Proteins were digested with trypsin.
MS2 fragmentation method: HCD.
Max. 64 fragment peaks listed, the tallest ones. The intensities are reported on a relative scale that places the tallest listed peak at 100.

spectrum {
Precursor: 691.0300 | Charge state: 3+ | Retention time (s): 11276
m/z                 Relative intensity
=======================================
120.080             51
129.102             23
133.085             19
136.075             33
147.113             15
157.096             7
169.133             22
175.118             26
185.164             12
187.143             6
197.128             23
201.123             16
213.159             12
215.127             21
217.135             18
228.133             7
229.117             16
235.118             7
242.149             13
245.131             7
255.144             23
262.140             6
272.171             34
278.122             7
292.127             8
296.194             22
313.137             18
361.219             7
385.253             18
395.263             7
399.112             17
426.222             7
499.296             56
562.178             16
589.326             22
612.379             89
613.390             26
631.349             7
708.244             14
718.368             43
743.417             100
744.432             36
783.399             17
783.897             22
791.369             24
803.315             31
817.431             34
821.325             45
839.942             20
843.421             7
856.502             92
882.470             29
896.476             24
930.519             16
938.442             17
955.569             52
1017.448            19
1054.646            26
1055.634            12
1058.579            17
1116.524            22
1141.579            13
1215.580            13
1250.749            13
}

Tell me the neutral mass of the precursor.
2070.068 Da [(m/z − 1.00728) × 3].

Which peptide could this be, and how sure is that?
{"EDGDYQLPVVVLMLNLPR": "99%"}

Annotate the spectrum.
136.08 [immonium Y] | 169.13 [int. PV-CO] | 175.12 [y(1)] | 185.16 [int. VL-CO] | 197.13 [int. PV] | 213.16 [int. VL] | 217.14 [int. LM-CO] | 228.13 [int. LN] | 242.15 [int. QL] | 245.13 [int. LM] | 255.14 [y(2)-NH3] | 272.17 [y(2)] | 292.13 [int. YQ] | 296.19 [int. PVV] | 385.25 [y(3)] | 395.26 [int. PVVV] | 399.11 [b(4)-H2O] | 499.30 [y(4)] | 562.18 [b(5)-H2O] | 612.38 [y(5)] | 708.24 [b(6)] | 743.42 [y(6)] | 803.32 [b(7)-H2O] | 821.33 [b(7)] | 856.50 [y(7)] | 955.57 [y(8)] | 1017.45 [b(9)] | 1054.65 [y(9)] | 1116.52 [b(10)] | 1215.58 [b(11)] | 1250.75 [y(11)]
Probably mixed in: LPPEIANFMQLVELDVSR/3 at m/z 691.03, with 361.22 [y(3)] | 589.33 [y(5)] | 718.37 [y(6)] | 817.43 [y(7)] | 882.47 [b(8)] | 930.52 [y(8)] | 1058.58 [y(9)]